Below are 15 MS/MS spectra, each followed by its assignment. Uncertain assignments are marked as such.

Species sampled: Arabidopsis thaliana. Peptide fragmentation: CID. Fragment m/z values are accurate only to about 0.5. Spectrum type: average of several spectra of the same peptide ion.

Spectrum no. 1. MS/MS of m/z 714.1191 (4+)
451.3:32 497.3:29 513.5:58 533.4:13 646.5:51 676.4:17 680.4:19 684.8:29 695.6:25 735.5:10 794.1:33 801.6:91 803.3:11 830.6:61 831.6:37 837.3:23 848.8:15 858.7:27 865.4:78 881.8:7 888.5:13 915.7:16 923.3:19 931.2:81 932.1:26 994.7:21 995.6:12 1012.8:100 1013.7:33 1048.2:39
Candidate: [iTRAQ8plex]-DIILAYMQNGEYLTPDHGFPVR
Probability correct: 0.90
Modified residues: an iTRAQ 8-plex tag on the N-terminus
Fragment matches:
m/z 513.5: y9(2+)
m/z 533.4: b2
m/z 646.5: b3
m/z 735.5: y13-H2O(2+)
m/z 801.6: y14(2+)
m/z 830.6: b5
m/z 831.6: b5+i
m/z 858.7: b12(2+)
m/z 865.4: y15(2+)
m/z 931.2: y16(2+)
m/z 1012.8: y17(2+)
m/z 1048.2: y18(2+)

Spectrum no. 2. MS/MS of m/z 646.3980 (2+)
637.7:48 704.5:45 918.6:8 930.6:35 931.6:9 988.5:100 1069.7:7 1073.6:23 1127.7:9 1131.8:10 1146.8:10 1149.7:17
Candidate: [iTRAQ8plex]-GLISEIISR
Probability correct: 0.90
Modified residues: an iTRAQ 8-plex tag on the N-terminus
Fragment matches:
m/z 637.7: p-H2O(2+)
m/z 704.5: y6
m/z 930.6: y8
m/z 931.6: y8+i

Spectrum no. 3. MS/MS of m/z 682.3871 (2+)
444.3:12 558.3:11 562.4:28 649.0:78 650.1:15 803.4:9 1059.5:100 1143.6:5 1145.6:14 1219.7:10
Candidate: [iTRAQ8plex]-SVAIMNPATR
Probability correct: 0.90
Modified residues: an iTRAQ 8-plex tag on the N-terminus
Fragment matches:
m/z 444.3: y4
m/z 558.3: y5
m/z 562.4: b3

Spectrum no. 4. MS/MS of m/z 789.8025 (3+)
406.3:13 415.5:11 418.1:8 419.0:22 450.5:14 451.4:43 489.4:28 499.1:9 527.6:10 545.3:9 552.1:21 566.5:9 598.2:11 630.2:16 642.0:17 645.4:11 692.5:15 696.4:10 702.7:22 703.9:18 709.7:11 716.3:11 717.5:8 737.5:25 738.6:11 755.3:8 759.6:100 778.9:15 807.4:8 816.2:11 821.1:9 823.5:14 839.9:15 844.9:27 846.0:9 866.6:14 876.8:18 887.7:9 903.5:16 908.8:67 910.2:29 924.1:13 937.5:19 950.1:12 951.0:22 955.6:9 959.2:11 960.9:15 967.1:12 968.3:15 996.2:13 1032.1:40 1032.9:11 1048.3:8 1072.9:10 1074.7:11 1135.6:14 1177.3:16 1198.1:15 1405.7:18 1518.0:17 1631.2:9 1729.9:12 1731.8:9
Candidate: [iTRAQ8plex]-LAPMVAAGLEFLLNATK[iTRAQ8plex]
Probability correct: 0.90
Modified residues: an iTRAQ 8-plex tag on the N-terminus and an iTRAQ 8-plex tag on K17
Fragment matches:
m/z 451.4: y1
m/z 489.4: b2
m/z 737.5: y4
m/z 738.6: y4+i
m/z 759.6: b12(2+)
m/z 816.2: b13(2+)
m/z 887.7: b6
m/z 908.8: b15(2+)
m/z 950.1: b16-H2O(2+)
m/z 959.2: b16(2+)
m/z 1518.0: b12

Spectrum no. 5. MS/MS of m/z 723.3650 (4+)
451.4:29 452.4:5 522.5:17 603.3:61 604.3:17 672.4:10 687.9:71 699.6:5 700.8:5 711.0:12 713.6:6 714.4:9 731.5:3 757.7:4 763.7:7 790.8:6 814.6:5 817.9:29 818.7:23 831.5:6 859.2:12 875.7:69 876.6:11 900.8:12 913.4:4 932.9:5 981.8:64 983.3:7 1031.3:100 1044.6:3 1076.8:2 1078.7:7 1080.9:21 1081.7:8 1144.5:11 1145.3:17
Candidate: [iTRAQ8plex]-AQEEM[Oxidation]AHLLYGADPDVVQPMTVR
Probability correct: 0.90
Modified residues: an iTRAQ 8-plex tag on the N-terminus and oxidation on M5
Fragment matches:
m/z 603.3: y5
m/z 604.3: y5+i
m/z 672.4: b9(2+)
m/z 714.4: y6-NH3
m/z 731.5: y6
m/z 817.9: b12(2+)
m/z 875.7: b13(2+)
m/z 981.8: b15(2+)
m/z 1031.3: b16(2+)
m/z 1044.6: y9
m/z 1080.9: b17(2+)
m/z 1144.5: b18(2+)

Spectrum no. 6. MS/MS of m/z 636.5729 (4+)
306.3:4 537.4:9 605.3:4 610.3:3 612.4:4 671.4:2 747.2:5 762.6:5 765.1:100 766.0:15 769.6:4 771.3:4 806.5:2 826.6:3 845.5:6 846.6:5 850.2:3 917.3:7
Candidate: [iTRAQ8plex]-WPGAEAVGSGDPLEDFC[Carbamidomethyl]K[iTRAQ8plex]
Probability correct: 0.60
Fragment matches:
m/z 306.3: y2(2+)
m/z 762.6: b13-H2O(2+)
m/z 765.1: y11(2+)
m/z 771.3: b13(2+)
m/z 845.5: b5
m/z 850.2: y13(2+)

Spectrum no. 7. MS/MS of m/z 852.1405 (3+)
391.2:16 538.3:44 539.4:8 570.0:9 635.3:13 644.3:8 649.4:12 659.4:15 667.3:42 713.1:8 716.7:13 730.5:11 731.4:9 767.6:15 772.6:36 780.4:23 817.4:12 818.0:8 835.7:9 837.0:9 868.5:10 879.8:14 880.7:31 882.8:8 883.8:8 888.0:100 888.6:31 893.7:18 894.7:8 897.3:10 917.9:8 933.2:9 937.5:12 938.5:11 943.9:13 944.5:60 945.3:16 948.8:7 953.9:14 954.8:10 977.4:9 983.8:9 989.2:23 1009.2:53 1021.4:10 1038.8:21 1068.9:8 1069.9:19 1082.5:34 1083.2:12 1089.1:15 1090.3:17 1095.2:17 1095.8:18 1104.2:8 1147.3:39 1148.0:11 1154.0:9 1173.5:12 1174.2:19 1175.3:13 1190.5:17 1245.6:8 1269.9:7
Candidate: [iTRAQ8plex]-VAAILPESALYTQLLEFESR
Probability correct: 0.90
Modified residues: an iTRAQ 8-plex tag on the N-terminus
Fragment matches:
m/z 391.2: y3
m/z 538.3: y4
m/z 539.4: y4+i
m/z 649.4: y5-H2O
m/z 659.4: b4
m/z 667.3: y5
m/z 767.6: b12(2+)
m/z 772.6: b5
m/z 780.4: y6
m/z 888.0: b14(2+)
m/z 893.7: y7
m/z 894.7: y7+i
m/z 944.5: b15(2+)
m/z 948.8: y16(2+)
m/z 1009.2: b16(2+)
m/z 1021.4: y8
m/z 1082.5: b17(2+)
m/z 1147.3: b18(2+)
m/z 1269.9: b10

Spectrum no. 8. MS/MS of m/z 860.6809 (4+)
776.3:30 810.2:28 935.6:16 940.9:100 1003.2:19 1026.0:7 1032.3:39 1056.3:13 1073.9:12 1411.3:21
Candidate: [iTRAQ8plex]-AILGDGC[Carbamidomethyl]QMEGISNEAC[Carbamidomethyl]SLAGHWGLGK[iTRAQ8plex]
Probability correct: 0.60
Fragment matches:
m/z 810.2: b13-H2O(2+)
m/z 940.9: b15(2+)
m/z 1056.3: b17(2+)

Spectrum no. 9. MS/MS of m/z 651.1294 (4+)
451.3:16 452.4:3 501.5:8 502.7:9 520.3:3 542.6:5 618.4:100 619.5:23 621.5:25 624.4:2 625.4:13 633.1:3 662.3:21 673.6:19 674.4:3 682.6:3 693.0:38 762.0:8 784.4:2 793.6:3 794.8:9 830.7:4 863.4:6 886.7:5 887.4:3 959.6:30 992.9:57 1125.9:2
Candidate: [iTRAQ8plex]-LTVPDEPSVEPLVAASALGK[iTRAQ8plex]
Probability correct: 0.90
Modified residues: an iTRAQ 8-plex tag on the N-terminus and an iTRAQ 8-plex tag on K20
Fragment matches:
m/z 451.3: y1
m/z 452.4: y1+i
m/z 618.4: b3
m/z 619.5: b3+i
m/z 621.5: y3
m/z 830.7: b5
m/z 886.7: y15(2+)
m/z 959.6: b6
m/z 992.9: y17(2+)

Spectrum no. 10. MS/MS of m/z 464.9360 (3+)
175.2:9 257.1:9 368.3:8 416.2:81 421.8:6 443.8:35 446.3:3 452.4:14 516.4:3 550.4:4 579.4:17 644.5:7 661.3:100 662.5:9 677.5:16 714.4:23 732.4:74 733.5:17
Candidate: [iTRAQ8plex]-ATLAAVQQMR
Probability correct: 0.90
Modified residues: an iTRAQ 8-plex tag on the N-terminus
Fragment matches:
m/z 175.2: y1
m/z 416.2: b6(2+) or y3-H2O
m/z 661.3: y5 or b4
m/z 714.4: b5-H2O
m/z 732.4: y6 or b5

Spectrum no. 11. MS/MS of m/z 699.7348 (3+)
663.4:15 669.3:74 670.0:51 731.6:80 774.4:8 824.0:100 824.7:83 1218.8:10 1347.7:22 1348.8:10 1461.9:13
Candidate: [iTRAQ8plex]-EEVLGSDIAEIVSK[iTRAQ8plex]
Probability correct: 0.60
Fragment matches:
m/z 824.0: b13(2+)
m/z 1218.8: b9
m/z 1347.7: b10
m/z 1348.8: b10+i

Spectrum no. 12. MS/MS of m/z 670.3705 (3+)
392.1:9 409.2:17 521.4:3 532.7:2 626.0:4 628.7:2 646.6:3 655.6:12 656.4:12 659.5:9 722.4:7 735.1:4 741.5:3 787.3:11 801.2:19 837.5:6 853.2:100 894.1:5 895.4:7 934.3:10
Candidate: [iTRAQ8plex]-SEELTARPVAIEYAR
Probability correct: 0.90
Modified residues: an iTRAQ 8-plex tag on the N-terminus
Fragment matches:
m/z 392.1: b1 or y3-NH3
m/z 409.2: y3
m/z 521.4: b2
m/z 722.4: y6
m/z 801.2: b12(2+)

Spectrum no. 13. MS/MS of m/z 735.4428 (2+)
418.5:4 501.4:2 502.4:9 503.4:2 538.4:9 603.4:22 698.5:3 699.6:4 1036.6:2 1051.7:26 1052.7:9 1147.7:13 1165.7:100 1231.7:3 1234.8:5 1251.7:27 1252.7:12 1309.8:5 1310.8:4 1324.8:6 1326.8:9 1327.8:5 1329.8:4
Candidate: [iTRAQ8plex]-NTTLPTSK[iTRAQ8plex]
Probability correct: 0.90
Modified residues: an iTRAQ 8-plex tag on the N-terminus and an iTRAQ 8-plex tag on K8
Fragment matches:
m/z 502.4: b2-H2O
m/z 538.4: y2
m/z 603.4: b3-H2O
m/z 1051.7: y7
m/z 1052.7: y7+i

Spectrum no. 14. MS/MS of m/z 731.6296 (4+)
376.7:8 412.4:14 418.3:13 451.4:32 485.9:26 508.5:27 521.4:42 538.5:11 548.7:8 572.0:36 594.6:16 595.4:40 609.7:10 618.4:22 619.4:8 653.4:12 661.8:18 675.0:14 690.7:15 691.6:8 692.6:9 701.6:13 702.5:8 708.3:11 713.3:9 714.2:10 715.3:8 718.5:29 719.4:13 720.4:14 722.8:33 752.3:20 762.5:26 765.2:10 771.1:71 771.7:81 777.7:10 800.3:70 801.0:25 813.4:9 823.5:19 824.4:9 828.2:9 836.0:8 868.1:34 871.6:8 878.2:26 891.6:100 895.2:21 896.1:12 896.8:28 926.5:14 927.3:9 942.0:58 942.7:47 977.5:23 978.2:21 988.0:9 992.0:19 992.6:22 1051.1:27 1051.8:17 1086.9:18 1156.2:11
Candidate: [iTRAQ8plex]-GSGFVAFATPEEATEAMSQLSGK[iTRAQ8plex]
Probability correct: 0.99
Modified residues: an iTRAQ 8-plex tag on the N-terminus and an iTRAQ 8-plex tag on K23
Fragment matches:
m/z 451.4: y1
m/z 508.5: y2
m/z 595.4: y3
m/z 653.4: b4
m/z 714.2: y11(2+)
m/z 752.3: b5
m/z 823.5: b6
m/z 824.4: b6+i
m/z 891.6: y14(2+)
m/z 942.0: y15(2+)
m/z 977.5: y16(2+)
m/z 1051.1: y17(2+)
m/z 1086.9: y18(2+)

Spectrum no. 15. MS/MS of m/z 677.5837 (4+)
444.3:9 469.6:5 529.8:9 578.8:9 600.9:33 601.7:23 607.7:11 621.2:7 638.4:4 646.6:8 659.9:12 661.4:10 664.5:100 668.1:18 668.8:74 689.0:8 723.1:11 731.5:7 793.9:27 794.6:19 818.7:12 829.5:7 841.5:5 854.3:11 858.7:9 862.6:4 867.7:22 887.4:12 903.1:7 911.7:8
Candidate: [iTRAQ8plex]-YC[Carbamidomethyl]DGSSFTGDIEAVDPTHK[iTRAQ8plex]
Probability correct: 0.90
Modified residues: an iTRAQ 8-plex tag on the N-terminus, carbamidomethylation on C2 and an iTRAQ 8-plex tag on K19
Fragment matches:
m/z 529.8: y12(3+)
m/z 578.8: y13(3+)
m/z 600.9: y8(2+)
m/z 607.7: y14(3+)
m/z 689.0: b10-H2O(2+)
m/z 793.9: y12(2+)
m/z 854.3: b13(2+)
m/z 858.7: y13-H2O(2+)
m/z 867.7: y13(2+)
m/z 887.4: b5